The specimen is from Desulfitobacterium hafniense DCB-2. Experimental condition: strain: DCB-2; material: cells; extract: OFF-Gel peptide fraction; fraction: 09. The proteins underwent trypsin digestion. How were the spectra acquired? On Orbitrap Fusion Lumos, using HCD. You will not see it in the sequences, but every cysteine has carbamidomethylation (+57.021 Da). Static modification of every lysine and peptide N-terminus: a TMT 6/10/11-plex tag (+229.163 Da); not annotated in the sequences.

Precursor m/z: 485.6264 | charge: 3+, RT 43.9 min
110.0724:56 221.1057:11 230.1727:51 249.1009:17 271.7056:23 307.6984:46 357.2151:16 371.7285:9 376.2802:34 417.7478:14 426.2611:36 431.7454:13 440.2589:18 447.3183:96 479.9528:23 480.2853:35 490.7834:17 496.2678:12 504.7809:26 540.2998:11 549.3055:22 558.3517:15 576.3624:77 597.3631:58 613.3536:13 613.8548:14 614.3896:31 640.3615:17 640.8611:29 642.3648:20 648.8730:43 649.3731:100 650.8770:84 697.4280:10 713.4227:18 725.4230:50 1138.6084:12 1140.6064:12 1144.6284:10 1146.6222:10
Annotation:
m/z 376.2802: y1+
m/z 447.3183: y2+
m/z 576.3624: y3+
m/z 713.4227: y4+
m/z 357.2151: y4++
m/z 614.3896: b3+
m/z 307.6984: b3++
m/z 371.7285: b4++
m/z 440.2589: b5++
m/z 504.7809: b6++
m/z 540.2998: b7++
m/z 558.3517: y3-H2O+
m/z 597.3631: b3-NH3+
m/z 725.4230: b4-NH3+
m/z 431.7454: b5-NH3++
m/z 496.2678: b6-NH3++
m/z 479.9528: prec-NH3+++
m/z 110.0724: immonium H
m/z 230.1727: tag ion
m/z 480.2853: prec-NH3+++ M+1
Likeliest peptide: LRDQHEAK (0.99)
Mass error: +11.4 ppm
Cleavages seen: 5 of 7
From protein: Methylthioribose-1-phosphate isomerase (mtnA, B8FRM1)
Taxon: Desulfitobacterium hafniense
Measured neutral mass: 1453.857 Da